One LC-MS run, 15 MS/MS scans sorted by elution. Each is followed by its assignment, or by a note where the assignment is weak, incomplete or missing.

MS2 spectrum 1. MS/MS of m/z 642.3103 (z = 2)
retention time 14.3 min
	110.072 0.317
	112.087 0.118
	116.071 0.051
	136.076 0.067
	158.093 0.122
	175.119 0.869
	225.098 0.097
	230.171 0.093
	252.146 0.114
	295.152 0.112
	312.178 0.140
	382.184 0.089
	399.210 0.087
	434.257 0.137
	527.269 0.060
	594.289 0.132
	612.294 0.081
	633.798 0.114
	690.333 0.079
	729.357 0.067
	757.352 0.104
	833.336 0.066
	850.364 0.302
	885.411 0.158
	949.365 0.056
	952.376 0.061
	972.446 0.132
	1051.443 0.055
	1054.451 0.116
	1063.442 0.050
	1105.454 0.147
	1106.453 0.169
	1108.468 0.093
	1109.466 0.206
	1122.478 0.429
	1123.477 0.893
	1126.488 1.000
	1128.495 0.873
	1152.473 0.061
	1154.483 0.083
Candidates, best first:
- (tmtpro)-EC(cam)YQSHR (confidence 0.99)
Protein: Programmed cell death 6-interacting protein (PDCD6IP, Q8WUM4)
Order taken from the database: none
Identified fragments: [(175.119, "y1"), (110.072, "imm. H"), (850.364, "y6"), (885.411, "b4"), (312.178, "y2"), (434.257, "b1"), (594.289, "b2"), (972.446, "b5"), (158.093, "y1-NH3"), (112.087, "imm. R-NH3"), (633.798, "p-NH3²⁺"), (295.152, "y2-NH3"), (757.352, "b3"), (382.184, "y3-NH3"), (399.210, "y3"), (690.333, "y5"), (729.357, "a3"), (136.076, "imm. Y"), (833.336, "y6-NH3"), (527.269, "y4")]

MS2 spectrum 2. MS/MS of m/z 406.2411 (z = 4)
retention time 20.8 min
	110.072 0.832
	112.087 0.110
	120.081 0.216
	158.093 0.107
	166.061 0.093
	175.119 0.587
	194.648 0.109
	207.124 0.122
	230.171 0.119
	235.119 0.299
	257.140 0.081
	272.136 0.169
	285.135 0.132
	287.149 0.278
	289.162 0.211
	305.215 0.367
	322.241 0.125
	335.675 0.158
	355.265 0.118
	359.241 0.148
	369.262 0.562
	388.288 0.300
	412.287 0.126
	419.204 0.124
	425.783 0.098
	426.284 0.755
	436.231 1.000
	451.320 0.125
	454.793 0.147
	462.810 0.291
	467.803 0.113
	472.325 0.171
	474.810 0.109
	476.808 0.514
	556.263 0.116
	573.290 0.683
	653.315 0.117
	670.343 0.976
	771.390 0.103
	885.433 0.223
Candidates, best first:
- (tmtpro)-K(tmtpro)NTPHFNR (confidence 0.99)
Protein: Ribosomal RNA processing protein 1 homolog B (RRP1B, Q14684)
Order taken from the database: none
Identified fragments: [(436.231, "y3"), (670.343, "y5"), (110.072, "imm. H"), (426.284, "b2²⁺"), (573.290, "y4"), (175.119, "y1"), (369.262, "b1²⁺"), (476.808, "b3²⁺"), (305.215, "cleaved tag"), (235.119, "internal PH"), (287.149, "y4²⁺"), (885.433, "y7"), (120.081, "imm. F"), (289.162, "y2"), (272.136, "y2-NH3"), (335.675, "y5²⁺"), (285.135, "internal HF"), (419.204, "y3-NH3"), (207.124, "internal PH-CO"), (653.315, "y5-NH3"), (556.263, "y4-NH3"), (467.803, "b3-H2O²⁺"), (112.087, "imm. R-NH3"), (158.093, "y1-NH3"), (771.390, "y6"), (257.140, "internal HF-CO")]

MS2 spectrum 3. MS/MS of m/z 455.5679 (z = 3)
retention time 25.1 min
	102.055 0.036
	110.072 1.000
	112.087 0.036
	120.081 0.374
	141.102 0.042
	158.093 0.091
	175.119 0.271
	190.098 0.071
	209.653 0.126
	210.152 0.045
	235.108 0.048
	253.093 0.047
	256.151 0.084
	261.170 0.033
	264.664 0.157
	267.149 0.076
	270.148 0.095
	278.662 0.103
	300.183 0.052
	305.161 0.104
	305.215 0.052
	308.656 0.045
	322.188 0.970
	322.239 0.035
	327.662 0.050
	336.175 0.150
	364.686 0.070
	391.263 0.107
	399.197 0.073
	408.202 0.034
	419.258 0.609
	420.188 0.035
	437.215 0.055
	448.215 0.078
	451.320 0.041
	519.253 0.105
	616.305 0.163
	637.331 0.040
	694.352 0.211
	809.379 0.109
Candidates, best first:
- (tmtpro)-NHDGSIDFR (confidence 0.99)
Protein: Lysophosphatidylcholine acyltransferase 2 (LPCAT2, Q7L5N7)
Order taken from the database: none
Identified fragments: [(110.072, "imm. H"), (322.188, "y2"), (419.258, "b1"), (120.081, "imm. F"), (175.119, "y1"), (694.352, "y6"), (336.175, "b3²⁺"), (809.379, "y7"), (391.263, "a1"), (305.161, "y2-NH3"), (278.662, "b2²⁺"), (270.148, "b2-NH3²⁺"), (158.093, "y1-NH3"), (399.197, "b5-H2O²⁺"), (364.686, "b4²⁺"), (437.215, "y3"), (305.215, "cleaved tag"), (327.662, "b3-NH3²⁺"), (253.093, "internal HD"), (637.331, "y5"), (112.087, "imm. R-NH3"), (420.188, "y3-NH3"), (408.202, "b5²⁺")]

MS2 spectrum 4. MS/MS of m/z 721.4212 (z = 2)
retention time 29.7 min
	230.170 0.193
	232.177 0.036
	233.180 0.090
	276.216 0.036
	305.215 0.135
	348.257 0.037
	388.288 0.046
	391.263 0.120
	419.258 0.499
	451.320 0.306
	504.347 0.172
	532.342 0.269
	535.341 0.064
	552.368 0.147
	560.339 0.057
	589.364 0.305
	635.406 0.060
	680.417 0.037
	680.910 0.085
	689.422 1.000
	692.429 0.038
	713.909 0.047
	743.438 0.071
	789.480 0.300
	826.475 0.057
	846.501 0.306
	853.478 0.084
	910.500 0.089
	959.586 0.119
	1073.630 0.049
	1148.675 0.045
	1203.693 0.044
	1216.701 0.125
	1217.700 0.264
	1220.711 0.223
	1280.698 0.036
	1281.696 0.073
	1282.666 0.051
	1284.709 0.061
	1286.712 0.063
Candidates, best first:
- (tmtpro)-NLGPGM(ox)TK(tmtpro) (confidence 0.99)
Protein: Vinculin (VCL, P18206)
Order taken from the database: P4-G5
Identified fragments: [(689.422, "p-CH4SO²⁺"), (419.258, "b1"), (846.501, "y6-CH4SO"), (451.320, "y1"), (589.364, "b3"), (789.480, "y5-CH4SO"), (532.342, "b2"), (504.347, "a2"), (552.368, "y2"), (305.215, "cleaved tag"), (391.263, "a1"), (959.586, "y7-CH4SO"), (910.500, "y6"), (853.478, "y5"), (743.438, "b5"), (535.341, "y2-NH3"), (635.406, "y3-CH4SO"), (826.475, "b6-CH4SO"), (692.429, "y4-CH4SO")]

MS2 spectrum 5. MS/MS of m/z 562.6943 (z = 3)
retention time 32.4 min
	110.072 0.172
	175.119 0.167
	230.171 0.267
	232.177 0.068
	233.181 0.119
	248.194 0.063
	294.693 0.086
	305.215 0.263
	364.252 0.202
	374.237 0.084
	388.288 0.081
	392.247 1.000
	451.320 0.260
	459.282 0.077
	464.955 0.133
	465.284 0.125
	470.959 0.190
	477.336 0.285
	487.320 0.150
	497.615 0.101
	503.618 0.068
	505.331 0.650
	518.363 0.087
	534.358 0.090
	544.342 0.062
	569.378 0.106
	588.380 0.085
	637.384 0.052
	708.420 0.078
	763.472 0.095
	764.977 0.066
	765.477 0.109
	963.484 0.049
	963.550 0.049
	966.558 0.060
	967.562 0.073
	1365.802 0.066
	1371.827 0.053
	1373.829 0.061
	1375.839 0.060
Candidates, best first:
- (tmtpro)-K(tmtpro)AGLAADK(tmtpro) (confidence 0.90)
Protein: Cytoskeleton-associated protein 5 (CKAP5, Q14008)
Order taken from the database: K1-L4, A6-D7
Identified fragments: [(305.215, "cleaved tag"), (451.320, "y1"), (708.420, "y4"), (637.384, "y3")]

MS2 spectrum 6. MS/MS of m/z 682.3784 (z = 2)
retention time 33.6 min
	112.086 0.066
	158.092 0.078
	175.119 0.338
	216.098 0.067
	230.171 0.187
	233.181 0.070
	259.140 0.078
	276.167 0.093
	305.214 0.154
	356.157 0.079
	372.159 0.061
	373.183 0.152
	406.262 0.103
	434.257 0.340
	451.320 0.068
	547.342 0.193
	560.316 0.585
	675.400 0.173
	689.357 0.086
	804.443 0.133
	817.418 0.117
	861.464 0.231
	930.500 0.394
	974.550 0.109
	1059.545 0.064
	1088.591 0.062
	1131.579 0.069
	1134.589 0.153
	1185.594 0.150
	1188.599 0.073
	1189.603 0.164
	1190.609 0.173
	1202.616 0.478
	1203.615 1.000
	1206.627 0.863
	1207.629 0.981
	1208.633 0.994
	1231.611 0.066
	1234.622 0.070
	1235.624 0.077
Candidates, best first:
- (tmtpro)-EIQEGLNTR (confidence 0.99)
Protein: V-type proton ATPase 116 kDa subunit a 2 (ATP6V0A2, Q9Y487)
Order taken from the database: none
Identified fragments: [(560.316, "y5"), (930.500, "y8"), (434.257, "b1"), (175.119, "y1"), (861.464, "b5"), (547.342, "b2"), (675.400, "b3"), (305.214, "cleaved tag"), (373.183, "y3-NH3"), (804.443, "b4"), (817.418, "y7"), (974.550, "b6"), (406.262, "a1"), (276.167, "y2"), (689.357, "y6"), (158.092, "y1-NH3"), (259.140, "y2-NH3"), (112.086, "imm. R-NH3"), (1088.591, "b7")]

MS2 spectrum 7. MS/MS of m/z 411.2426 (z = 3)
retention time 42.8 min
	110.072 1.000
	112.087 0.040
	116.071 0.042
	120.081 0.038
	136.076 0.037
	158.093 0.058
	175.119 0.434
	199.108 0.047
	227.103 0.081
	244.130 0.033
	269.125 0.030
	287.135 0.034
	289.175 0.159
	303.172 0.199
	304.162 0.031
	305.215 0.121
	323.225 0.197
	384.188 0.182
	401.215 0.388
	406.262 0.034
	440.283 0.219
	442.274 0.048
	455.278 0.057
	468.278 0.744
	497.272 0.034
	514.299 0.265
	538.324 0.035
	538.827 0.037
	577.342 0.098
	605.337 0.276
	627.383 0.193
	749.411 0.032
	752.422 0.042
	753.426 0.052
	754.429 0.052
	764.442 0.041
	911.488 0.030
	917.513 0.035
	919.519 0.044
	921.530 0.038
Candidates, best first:
- (tmtpro)-YHLLPER (confidence 0.99)
Order taken from the database: none
Identified fragments: [(110.072, "imm. H"), (468.278, "b1"), (175.119, "y1"), (401.215, "y3"), (605.337, "b2"), (514.299, "y4"), (440.283, "a1"), (303.172, "b2²⁺"), (627.383, "y5"), (384.188, "y3-NH3"), (305.215, "cleaved tag"), (577.342, "a2"), (227.103, "internal PE"), (158.093, "y1-NH3"), (199.108, "internal PE-CO"), (764.442, "y6"), (112.087, "imm. R-NH3"), (136.076, "imm. Y"), (497.272, "y4-NH3"), (287.135, "y2-NH3"), (304.162, "y2")]

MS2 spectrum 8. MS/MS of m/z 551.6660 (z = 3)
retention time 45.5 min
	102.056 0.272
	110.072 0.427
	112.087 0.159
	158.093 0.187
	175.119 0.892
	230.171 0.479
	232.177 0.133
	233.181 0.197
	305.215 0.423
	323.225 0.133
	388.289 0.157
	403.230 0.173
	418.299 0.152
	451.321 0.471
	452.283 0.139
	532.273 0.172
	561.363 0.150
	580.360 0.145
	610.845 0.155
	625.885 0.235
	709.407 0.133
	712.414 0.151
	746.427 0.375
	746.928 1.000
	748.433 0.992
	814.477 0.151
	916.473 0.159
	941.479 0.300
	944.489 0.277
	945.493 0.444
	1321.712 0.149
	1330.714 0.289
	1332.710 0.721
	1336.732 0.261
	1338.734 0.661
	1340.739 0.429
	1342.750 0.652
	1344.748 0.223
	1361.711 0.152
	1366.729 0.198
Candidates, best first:
- (tmtpro)-LRQELEEK(tmtpro) (confidence 0.55)
- (tmtpro)-LGLREAEEK(tmtpro) (confidence 0.20)
- (tmtpro)-K(tmtpro)AALEEVER (confidence 0.10)
- (tmtpro)-QIRELEEK(tmtpro) (confidence 0.05)
Different peptides fit this precursor.
Identified fragments for the first candidate: [(451.321, "y1"), (305.215, "cleaved tag"), (102.056, "imm. E"), (403.230, "y4-NH3²⁺"), (112.087, "imm. R-NH3"), (418.299, "b1"), (814.477, "b4-NH3"), (580.360, "y2"), (709.407, "y3")]

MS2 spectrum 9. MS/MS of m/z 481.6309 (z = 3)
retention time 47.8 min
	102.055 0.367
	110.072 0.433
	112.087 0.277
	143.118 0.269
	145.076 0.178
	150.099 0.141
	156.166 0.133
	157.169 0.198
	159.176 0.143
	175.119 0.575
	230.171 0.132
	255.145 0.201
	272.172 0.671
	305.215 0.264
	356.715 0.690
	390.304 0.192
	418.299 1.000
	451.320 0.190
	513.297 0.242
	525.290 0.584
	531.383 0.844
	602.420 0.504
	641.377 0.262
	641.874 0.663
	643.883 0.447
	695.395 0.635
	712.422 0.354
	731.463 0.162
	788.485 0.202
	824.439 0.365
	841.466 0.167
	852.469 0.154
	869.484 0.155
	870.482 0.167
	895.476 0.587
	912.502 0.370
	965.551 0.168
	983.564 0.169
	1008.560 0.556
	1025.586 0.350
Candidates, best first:
- (tmtpro)-LLAEGINRPR (confidence 0.99)
Protein: DNA topoisomerase 3-beta-1 (TOP3B, O95985)
Order taken from the database: I6-R8
Identified fragments: [(418.299, "b1"), (531.383, "b2"), (356.715, "y6²⁺"), (272.172, "y2"), (695.395, "y6-NH3"), (895.476, "y8-NH3"), (525.290, "y4-NH3"), (175.119, "y1"), (1008.560, "y9-NH3"), (602.420, "b3"), (912.502, "y8"), (102.055, "imm. E"), (824.439, "y7-NH3"), (712.422, "y6"), (1025.586, "y9"), (112.087, "imm. R-NH3"), (305.215, "cleaved tag"), (513.297, "y9²⁺"), (788.485, "b5"), (255.145, "y2-NH3"), (390.304, "a1"), (841.466, "y7"), (731.463, "b4")]

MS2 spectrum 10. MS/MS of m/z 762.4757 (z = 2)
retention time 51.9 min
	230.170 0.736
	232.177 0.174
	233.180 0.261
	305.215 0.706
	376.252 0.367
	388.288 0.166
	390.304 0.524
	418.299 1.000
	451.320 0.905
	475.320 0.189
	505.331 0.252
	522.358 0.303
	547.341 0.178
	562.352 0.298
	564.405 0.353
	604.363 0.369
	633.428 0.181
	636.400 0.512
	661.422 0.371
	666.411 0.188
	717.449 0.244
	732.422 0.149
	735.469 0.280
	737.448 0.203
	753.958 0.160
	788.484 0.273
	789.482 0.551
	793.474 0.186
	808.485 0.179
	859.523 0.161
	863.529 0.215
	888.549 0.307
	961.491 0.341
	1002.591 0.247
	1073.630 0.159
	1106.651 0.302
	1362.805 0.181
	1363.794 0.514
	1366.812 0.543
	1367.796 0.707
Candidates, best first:
- (tmtpro)-ISGVQVNAK(tmtpro) (confidence 0.99)
Protein: Chromodomain-helicase-DNA-binding protein 1 (CHD1, O14646)
Order taken from the database: none
Identified fragments: [(418.299, "b1"), (451.320, "y1"), (305.215, "cleaved tag"), (789.482, "b5"), (390.304, "a1"), (636.400, "y3"), (661.422, "b4"), (888.549, "b6"), (522.358, "y2"), (1106.651, "y8"), (562.352, "b3"), (735.469, "y4"), (505.331, "b2"), (1002.591, "b7"), (863.529, "y5"), (633.428, "a4"), (753.958, "p-NH3²⁺"), (1073.630, "b8")]
Looks chimeric with: (tmtpro)-AVELAANTK(tmtpro) [z=2] - b2 475.320, b3 604.363, y3 666.411, b4 717.449, y4 737.448, b5 788.484, y5 808.485, b6 859.523

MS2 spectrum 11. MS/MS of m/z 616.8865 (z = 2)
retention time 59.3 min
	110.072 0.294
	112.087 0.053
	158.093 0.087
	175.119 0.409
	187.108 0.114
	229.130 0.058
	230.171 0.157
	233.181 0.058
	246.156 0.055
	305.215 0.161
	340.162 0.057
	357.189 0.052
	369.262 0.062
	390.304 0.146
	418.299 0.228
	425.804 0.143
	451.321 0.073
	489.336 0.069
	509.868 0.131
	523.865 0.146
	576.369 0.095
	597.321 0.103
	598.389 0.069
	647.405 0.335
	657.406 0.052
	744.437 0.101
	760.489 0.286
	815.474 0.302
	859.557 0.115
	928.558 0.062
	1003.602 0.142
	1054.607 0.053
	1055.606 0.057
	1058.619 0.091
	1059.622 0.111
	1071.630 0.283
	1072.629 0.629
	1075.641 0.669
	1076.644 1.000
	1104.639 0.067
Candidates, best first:
- (tmtpro)-IASAIVQAR (confidence 0.99)
Protein: 12S rRNA N(4)-cytidine methyltransferase METTL15 (METTL15, A6NJ78)
Order taken from the database: none
Identified fragments: [(175.119, "y1"), (647.405, "b4"), (815.474, "y8"), (760.489, "b5"), (418.299, "b1"), (305.215, "cleaved tag"), (390.304, "a1"), (859.557, "b6"), (744.437, "y7"), (576.369, "b3"), (158.093, "y1-NH3"), (489.336, "b2"), (229.130, "y2-NH3"), (246.156, "y2"), (112.087, "imm. R-NH3"), (357.189, "y3-NH3"), (657.406, "y6")]

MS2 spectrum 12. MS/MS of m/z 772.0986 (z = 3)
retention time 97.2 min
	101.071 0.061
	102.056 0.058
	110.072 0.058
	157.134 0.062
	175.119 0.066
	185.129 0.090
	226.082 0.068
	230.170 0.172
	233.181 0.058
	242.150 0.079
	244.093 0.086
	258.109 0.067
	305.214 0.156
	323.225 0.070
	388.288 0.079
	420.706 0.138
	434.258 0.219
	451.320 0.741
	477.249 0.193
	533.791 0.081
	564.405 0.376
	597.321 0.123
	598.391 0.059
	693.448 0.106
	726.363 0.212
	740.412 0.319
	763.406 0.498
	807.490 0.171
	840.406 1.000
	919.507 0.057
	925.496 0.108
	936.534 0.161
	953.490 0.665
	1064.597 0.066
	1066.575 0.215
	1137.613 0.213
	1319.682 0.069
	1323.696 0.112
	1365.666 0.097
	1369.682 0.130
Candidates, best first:
- (tmtpro)-EYENIIALQENELK(tmtpro) (confidence 0.99)
Protein: Nucleobindin-2 (NUCB2, P80303)
Order taken from the database: none
Identified fragments: [(840.406, "b4"), (451.320, "y1"), (953.490, "b5"), (564.405, "y2"), (434.258, "b1"), (1066.575, "b6"), (1137.613, "b7"), (726.363, "b3"), (807.490, "y4"), (936.534, "y5"), (305.214, "cleaved tag"), (597.321, "b2"), (925.496, "a5"), (693.448, "y3"), (185.129, "internal IA"), (244.093, "internal EN"), (242.150, "internal LQ"), (226.082, "internal EN-H2O"), (258.109, "internal QE"), (1064.597, "y6"), (157.134, "internal IA-CO"), (101.071, "imm. Q"), (102.056, "imm. E"), (919.507, "y5-NH3")]

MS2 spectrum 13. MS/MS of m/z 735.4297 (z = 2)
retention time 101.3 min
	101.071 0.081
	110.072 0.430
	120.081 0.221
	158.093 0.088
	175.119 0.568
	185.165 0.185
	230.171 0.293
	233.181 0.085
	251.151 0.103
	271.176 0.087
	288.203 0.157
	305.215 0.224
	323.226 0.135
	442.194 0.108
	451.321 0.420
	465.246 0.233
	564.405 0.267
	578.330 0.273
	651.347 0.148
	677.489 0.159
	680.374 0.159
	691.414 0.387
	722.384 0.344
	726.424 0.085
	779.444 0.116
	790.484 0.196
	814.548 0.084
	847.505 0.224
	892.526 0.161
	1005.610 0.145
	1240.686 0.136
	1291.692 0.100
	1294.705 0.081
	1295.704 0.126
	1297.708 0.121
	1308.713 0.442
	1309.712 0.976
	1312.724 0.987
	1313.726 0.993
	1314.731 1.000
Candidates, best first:
- (tmtpro)-C(cam)LLVGFSTLR (confidence 0.99)
Protein: Cap-specific mRNA (nucleoside-2'-O-)-methyltransferase 2 (CMTR2, Q8IYT2)
Order taken from the database: F6-T8
Identified fragments: [(175.119, "y1"), (691.414, "b3"), (578.330, "b2"), (465.246, "b1"), (305.215, "cleaved tag"), (847.505, "b5"), (120.081, "imm. F"), (790.484, "b4"), (892.526, "y8"), (680.374, "y6"), (288.203, "y2"), (1005.610, "y9"), (779.444, "y7"), (158.093, "y1-NH3"), (271.176, "y2-NH3"), (726.424, "p-H2O²⁺")]

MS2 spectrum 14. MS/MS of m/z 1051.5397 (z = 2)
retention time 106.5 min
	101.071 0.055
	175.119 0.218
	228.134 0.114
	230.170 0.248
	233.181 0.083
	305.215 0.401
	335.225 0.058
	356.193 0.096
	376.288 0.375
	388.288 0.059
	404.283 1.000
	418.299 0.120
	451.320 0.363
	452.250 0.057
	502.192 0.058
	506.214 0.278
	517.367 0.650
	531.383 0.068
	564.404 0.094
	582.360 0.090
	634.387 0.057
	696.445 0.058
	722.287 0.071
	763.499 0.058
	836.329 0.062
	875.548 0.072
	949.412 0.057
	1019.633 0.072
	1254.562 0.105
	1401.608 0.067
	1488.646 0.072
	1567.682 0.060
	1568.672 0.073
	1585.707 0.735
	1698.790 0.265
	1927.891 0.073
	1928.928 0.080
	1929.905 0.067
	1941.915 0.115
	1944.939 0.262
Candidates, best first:
- (tmtpro)-VLPSFGFTLNSEGC(cam)NR (confidence 0.99)
Protein: Sentrin-specific protease 2 (SENP2, Q9HC62)
Order taken from the database: G6-T8, S11-E12, G13-N15
Identified fragments: [(404.283, "b1"), (1585.707, "y14"), (517.367, "b2"), (305.215, "cleaved tag"), (376.288, "a1"), (506.214, "y4"), (1698.790, "y15"), (175.119, "y1"), (228.134, "internal LN"), (1254.562, "y11"), (1568.672, "y14-NH3"), (1488.646, "y13"), (722.287, "y6"), (1401.608, "y12"), (836.329, "y7"), (1567.682, "y14-H2O"), (949.412, "y8")]

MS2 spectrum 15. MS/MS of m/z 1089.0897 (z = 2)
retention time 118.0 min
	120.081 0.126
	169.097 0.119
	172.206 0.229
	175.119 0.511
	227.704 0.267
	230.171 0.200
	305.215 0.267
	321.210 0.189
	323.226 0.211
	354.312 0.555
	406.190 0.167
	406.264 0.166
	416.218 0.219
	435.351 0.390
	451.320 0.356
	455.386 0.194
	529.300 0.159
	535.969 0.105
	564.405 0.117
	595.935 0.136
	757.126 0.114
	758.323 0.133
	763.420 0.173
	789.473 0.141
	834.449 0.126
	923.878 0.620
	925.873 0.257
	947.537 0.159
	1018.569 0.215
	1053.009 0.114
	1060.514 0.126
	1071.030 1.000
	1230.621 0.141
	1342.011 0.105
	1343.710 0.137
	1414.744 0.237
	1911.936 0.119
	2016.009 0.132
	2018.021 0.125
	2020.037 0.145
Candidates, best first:
- (tmtpro)-TIEDAIAVLSVAEEAADR (confidence 0.90)
Protein: Coiled-coil domain-containing protein 124 (CCDC124, Q96CT7)
Order taken from the database: I2-D4, L9-D17
Identified fragments: [(175.119, "y1"), (305.215, "cleaved tag"), (1414.744, "y14"), (1018.569, "b7"), (763.420, "b4"), (406.264, "b1"), (947.537, "b6"), (1230.621, "y12"), (1343.710, "y13"), (834.449, "b5"), (1060.514, "y10")]

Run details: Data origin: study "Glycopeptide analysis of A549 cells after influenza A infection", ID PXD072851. Sample conditions: organism: Homo sapiens; influenza A virus; strain: A549; material: cells; fraction: F13. Protein digestion was performed with trypsin. The peptide ions were fragmented by HCD.